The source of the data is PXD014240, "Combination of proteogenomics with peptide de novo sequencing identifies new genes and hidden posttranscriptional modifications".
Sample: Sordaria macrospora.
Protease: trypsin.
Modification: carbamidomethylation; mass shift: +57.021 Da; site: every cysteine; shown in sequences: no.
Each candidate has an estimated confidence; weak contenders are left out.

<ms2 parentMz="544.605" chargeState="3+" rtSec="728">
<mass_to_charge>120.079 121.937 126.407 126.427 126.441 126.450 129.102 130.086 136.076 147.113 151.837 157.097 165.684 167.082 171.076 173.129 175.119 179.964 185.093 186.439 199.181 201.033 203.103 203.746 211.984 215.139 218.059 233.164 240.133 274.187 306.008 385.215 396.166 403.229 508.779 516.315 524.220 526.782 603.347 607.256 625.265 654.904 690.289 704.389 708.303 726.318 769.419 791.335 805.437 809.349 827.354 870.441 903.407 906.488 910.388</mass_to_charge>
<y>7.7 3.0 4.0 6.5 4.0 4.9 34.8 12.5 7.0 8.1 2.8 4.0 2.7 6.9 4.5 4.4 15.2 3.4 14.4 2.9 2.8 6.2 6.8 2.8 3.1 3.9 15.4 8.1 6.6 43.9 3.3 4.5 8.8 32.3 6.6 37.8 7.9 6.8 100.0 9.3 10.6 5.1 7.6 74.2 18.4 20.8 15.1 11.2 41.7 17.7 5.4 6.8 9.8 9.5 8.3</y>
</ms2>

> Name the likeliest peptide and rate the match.
GGGSHGATTTTTSIEVR
ID confidence: firm, 99%

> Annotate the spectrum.
175.119 is y1 | 185.093 is int(TT-18) | 203.103 is int(TT) | 274.187 is y2 | 385.215 is y3-18 | 396.166 is b5 | 403.229 is y3 | 516.315 is y4 | 524.220 is b7 | 603.347 is y5 | 607.256 is b8-18 | 625.265 is b8 | 704.389 is y6 | 708.303 is b9-18 | 726.318 is b9 | 805.437 is y7 | 809.349 is b10-18 | 827.354 is b10 | 906.488 is y8 | 910.388 is b11-18

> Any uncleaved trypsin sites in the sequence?
No.

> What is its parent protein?
Armadillo-like helical domain-containing protein (SMACR_08114, A0A8S8ZCU3), residues 173 to 189.